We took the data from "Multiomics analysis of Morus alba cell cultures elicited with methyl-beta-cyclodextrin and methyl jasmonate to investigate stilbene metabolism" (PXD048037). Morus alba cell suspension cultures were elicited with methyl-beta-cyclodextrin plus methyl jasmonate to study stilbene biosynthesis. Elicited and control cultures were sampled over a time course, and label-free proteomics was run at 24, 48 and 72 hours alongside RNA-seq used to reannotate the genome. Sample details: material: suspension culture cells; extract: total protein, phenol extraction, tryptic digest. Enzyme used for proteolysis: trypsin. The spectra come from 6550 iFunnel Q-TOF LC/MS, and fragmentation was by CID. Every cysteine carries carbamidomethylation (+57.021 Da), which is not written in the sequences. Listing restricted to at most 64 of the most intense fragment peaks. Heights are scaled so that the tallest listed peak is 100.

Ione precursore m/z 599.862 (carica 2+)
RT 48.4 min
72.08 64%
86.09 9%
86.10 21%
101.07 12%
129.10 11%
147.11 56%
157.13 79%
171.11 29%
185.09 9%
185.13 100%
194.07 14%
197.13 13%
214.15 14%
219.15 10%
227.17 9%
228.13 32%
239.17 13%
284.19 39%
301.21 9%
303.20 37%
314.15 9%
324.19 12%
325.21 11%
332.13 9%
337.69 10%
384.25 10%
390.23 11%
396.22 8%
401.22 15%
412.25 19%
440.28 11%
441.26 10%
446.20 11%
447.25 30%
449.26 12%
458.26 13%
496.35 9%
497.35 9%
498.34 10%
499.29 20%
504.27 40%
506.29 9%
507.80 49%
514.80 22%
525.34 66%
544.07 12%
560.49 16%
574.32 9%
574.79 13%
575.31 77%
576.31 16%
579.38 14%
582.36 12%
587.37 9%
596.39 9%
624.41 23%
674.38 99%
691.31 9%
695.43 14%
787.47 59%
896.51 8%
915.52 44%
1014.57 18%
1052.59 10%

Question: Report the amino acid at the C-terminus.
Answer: Residue: lysine (K).

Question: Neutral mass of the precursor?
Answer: Using (m/z − 1.00728) × 2, the mass is 1197.709 Da.

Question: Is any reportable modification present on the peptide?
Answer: None.

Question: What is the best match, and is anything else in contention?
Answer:
  LAVQLVAGGSGVK (99%)

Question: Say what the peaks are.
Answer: 72.08 = immonium V, 86.10 = immonium L/I, 101.07 = immonium Q, 129.10 = y1-18, 147.11 = y1, 157.13 = a2, 171.11 = AV internal, 185.13 = b2, 228.13 = VQ internal, 284.19 = b3, 303.20 = y3, 337.69 = y8^2, 390.23 = y4, 412.25 = b4, 440.28 = VQLV internal, 447.25 = y5, 449.26 = y10-18^2, 458.26 = y10^2, 499.29 = y11-17^2, 504.27 = y6, 507.80 = y11^2, 525.34 = b5, 575.31 = y7, 624.41 = b6, 674.38 = y8, 695.43 = b7, 787.47 = y9, 896.51 = b10, 915.52 = y10, 1014.57 = y11, 1052.59 = b12